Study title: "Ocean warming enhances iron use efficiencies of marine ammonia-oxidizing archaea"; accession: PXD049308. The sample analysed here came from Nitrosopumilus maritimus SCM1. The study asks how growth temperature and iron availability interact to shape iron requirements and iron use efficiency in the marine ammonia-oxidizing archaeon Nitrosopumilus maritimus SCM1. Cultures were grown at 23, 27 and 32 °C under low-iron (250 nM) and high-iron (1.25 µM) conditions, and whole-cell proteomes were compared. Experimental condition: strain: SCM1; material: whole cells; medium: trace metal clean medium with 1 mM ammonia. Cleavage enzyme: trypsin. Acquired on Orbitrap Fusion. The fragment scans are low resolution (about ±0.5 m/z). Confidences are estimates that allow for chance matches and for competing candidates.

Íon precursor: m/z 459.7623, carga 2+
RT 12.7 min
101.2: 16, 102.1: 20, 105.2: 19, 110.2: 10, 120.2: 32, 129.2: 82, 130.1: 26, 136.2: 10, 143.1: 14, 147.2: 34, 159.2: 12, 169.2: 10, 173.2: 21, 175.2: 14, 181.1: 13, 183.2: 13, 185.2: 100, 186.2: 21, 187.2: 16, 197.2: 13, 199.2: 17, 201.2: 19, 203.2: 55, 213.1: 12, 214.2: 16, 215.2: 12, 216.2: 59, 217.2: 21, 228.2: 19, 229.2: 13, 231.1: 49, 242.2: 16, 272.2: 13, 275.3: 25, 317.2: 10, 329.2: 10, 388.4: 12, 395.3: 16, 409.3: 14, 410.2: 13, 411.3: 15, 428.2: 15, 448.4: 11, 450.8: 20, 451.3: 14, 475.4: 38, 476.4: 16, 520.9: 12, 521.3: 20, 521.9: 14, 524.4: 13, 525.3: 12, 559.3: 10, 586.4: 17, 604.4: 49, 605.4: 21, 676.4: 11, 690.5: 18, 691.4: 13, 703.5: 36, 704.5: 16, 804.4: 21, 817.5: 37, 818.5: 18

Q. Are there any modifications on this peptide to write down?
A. No.

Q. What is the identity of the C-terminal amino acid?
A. K (lysine).

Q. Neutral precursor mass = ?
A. The m/z less the proton mass (1.00728), all multiplied by 2, is 917.510 Da.

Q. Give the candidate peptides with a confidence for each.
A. EVLETLSK
P(correct): 90%
Other candidates: ETVIEISK 10%

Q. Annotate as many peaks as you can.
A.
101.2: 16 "?", 102.1: 20 "a1", 105.2: 19 "?", 110.2: 10 "?", 120.2: 32 "?", 129.2: 82 "y1-H2O", 130.1: 26 "?", 136.2: 10 "?", 143.1: 14 "?", 147.2: 34 "y1", 159.2: 12 "?", 169.2: 10 "?", 173.2: 21 "?", 175.2: 14 "?", 181.1: 13 "?", 183.2: 13 "?", 185.2: 100 "?", 186.2: 21 "?", 187.2: 16 "?", 197.2: 13 "?", 199.2: 17 "?", 201.2: 19 "a2", 203.2: 55 "?", 213.1: 12 "?", 214.2: 16 "?", 215.2: 12 "?", 216.2: 59 "?", 217.2: 21 "?", 228.2: 19 "?", 229.2: 13 "?", 231.1: 49 "?", 242.2: 16 "?", 272.2: 13 "?", 275.3: 25 "?", 317.2: 10 "?", 329.2: 10 "y3-H2O", 388.4: 12 "?", 395.3: 16 "y7(2+)", 409.3: 14 "?", 410.2: 13 "?", 411.3: 15 "?", 428.2: 15 "?", 448.4: 11 "y4", 450.8: 20 "precursor-H2O(2+)", 451.3: 14 "?", 475.4: 38 "?", 476.4: 16 "?", 520.9: 12 "?", 521.3: 20 "?", 521.9: 14 "?", 524.4: 13 "?", 525.3: 12 "?", 559.3: 10 "?", 586.4: 17 "?", 604.4: 49 "?", 605.4: 21 "?", 676.4: 11 "?", 690.5: 18 "y6", 691.4: 13 "?", 703.5: 36 "?", 704.5: 16 "?", 804.4: 21 "?", 817.5: 37 "?", 818.5: 18 "?"

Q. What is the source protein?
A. S-methyl-5'-thioadenosine phosphorylase (mtnP, A9A3N5), residues 223 to 230.

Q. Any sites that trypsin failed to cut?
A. None were missed.

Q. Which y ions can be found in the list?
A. y1, y4, y6 and y7.